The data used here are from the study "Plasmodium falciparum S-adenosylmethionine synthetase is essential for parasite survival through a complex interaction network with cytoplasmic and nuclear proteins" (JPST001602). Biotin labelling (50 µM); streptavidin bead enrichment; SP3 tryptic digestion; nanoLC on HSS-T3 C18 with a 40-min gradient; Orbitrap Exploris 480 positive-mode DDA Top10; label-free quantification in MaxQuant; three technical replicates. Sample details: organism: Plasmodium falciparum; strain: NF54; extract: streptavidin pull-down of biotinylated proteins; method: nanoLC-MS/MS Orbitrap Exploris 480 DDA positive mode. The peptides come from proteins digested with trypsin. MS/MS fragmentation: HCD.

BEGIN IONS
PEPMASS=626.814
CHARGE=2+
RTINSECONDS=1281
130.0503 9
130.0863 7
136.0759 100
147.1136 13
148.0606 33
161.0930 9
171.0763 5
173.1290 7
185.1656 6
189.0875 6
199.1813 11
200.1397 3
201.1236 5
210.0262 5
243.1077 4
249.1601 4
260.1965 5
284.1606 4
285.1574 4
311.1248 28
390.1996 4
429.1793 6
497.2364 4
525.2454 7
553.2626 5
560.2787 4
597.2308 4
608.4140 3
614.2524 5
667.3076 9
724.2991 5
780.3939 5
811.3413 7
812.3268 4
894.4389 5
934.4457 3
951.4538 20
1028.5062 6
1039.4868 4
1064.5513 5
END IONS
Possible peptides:
1) TSLGNINYNEK (0.99)
Modifications: none; Formula: C53H85N15O20; Bonds covered: 8 of 10; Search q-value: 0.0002; Termini: one end was not made by the enzyme
Identified fragments: 130.09 y1-NH3; 136.08 Imm-Y; 147.11 y1; 161.09 a2; 171.08 b2-H2O; 173.13 internal SL-CO; 189.09 b2; 201.12 internal SL; 284.16 b3-H2O; 285.16 internal LGN; 390.20 y3; 553.26 y4; 667.31 y5; 780.39 y6; 894.44 y7; 951.45 y8; 1064.55 y9